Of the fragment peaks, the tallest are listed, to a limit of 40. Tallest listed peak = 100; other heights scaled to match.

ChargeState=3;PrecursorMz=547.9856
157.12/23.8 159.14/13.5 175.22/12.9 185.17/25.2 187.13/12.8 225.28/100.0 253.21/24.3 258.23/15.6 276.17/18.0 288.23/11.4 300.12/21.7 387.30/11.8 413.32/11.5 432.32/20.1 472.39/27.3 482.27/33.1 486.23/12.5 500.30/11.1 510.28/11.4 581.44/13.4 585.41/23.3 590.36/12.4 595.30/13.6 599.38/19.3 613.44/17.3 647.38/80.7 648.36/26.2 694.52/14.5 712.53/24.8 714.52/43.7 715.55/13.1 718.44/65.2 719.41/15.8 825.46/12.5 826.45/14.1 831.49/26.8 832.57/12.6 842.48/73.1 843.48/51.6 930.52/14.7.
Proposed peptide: VSLADLIVLGGSAAVEK (confident)
Mods: none
Monoisotopic mass: 1640.9349 Da
Matched intensity: 33%
Cleavages seen: 7 of 16
Observed mass: 1640.935 Da
Order not fixed by the main ion series: V1-S2, L3-D5, G10-V15, E16-K17
What each peak is:
a2	159.14
b2	187.13
y2	276.17
b3 or b6(2+)	300.12
b10-H2O(2+)	482.27
b5	486.23
y5-NH3	500.30
b6-H2O	581.44
b6	599.38
b7-H2O	694.52
b7	712.53
y8	718.44
y8 isotope	719.41
y9	831.49
y9 isotope	832.57
y10	930.52

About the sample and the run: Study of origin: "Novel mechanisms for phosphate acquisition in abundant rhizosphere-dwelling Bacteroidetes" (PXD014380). The specimen is from Flavobacterium sp. 316. Sample details: strain: DSM2064 (UW101); treatment: phosphate replete; dose: 1.4 mM KH2PO4; medium: Minimal A medium with glucose. Digestion: trypsin. Instrument for these spectra: Orbitrap Fusion ETD. Expect fragment mass errors of up to 0.5 m/z.